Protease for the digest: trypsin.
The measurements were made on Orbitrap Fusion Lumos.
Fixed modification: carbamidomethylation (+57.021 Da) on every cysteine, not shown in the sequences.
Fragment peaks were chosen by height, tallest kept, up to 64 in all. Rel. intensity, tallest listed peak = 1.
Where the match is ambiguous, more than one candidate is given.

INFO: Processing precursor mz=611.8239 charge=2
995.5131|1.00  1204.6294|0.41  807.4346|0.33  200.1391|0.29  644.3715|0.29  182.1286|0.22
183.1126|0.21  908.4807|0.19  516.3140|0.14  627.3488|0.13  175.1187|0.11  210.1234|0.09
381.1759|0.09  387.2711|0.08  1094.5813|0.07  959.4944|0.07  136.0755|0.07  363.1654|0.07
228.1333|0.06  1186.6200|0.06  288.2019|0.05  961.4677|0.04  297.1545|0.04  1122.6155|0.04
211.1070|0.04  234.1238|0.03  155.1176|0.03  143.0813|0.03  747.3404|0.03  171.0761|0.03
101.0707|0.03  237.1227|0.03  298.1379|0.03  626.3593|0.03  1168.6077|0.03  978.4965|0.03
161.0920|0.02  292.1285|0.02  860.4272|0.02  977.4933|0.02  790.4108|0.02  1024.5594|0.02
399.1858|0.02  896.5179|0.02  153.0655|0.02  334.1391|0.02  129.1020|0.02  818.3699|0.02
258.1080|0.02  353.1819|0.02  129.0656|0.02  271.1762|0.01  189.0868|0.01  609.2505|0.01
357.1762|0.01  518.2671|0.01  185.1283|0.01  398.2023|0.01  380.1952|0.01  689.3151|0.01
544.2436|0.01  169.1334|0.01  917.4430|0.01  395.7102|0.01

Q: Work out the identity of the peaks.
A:
y8	995.51
y6	807.43
a2	200.14
y5	644.37
y7	908.48
y4	516.31
y5-17	627.35
y1	175.12
b2-18	210.12
y3	387.27
y9	1094.58
Y immonium	136.08
b2	228.13
y2	288.20
b3-18	297.15
b2-17	211.11
int. ST-18	171.08
a1	101.07
b3-17	298.14
y5-18	626.36
int. ST-28	161.09
int. YQ	292.13
y6-17	790.41
b4-17	399.19
b7-18	818.37
int. QE	258.11
y2-17	271.18
int. ST	189.09
int. QEV	357.18
b4-18	398.20
b8-18	917.44
y6-17^2+	395.71

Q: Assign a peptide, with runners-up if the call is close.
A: QVSTYQEVIR
How sure: 0.99

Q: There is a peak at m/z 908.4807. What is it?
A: Peak at m/z 908.4807, assigned y7: the last 7 residues (TYQEVIR), charge 1+.

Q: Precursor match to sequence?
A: Calculation gives m/z 611.8250, hence an error of -1.7 ppm.

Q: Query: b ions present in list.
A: b2.